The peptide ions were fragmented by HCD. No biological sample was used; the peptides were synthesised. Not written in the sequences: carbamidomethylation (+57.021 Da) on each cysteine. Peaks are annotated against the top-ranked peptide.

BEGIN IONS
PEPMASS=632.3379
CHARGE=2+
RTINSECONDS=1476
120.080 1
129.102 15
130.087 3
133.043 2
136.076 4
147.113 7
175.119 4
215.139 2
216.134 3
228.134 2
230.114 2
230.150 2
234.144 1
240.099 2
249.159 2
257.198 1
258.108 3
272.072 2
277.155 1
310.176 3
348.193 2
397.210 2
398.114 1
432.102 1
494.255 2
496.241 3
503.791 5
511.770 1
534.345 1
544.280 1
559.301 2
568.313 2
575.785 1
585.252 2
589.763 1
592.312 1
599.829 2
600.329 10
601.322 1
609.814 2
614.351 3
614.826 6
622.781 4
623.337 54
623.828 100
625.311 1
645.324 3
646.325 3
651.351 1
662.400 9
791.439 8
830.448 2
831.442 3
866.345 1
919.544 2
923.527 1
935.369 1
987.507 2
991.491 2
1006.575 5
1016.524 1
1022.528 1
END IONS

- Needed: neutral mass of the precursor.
  Mass (neutral) 1262.661 Da, computed as (m/z − 1.00728) × 2.

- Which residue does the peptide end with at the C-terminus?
  Arginine, written R.

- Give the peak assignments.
  175.119 y1
534.345 y4
662.400 y6
791.439 y7
919.544 y8
1006.575 y9
503.791 y9^2
568.313 y10^2
258.108 b2
559.301 y10-H2O^2
240.099 b2-H2O
585.252 b5-NH3
230.114 a2
623.337 precursor-H2O^2
623.828 precursor-NH3^2
216.134 internal-SK
120.080 F immonium

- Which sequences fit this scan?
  {"QESKEGAFIVR": "99%"}

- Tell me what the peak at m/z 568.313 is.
  Assignment for m/z 568.313: y10^2, i.e. the last 10 residues (ESKEGAFIVR), charge 2+.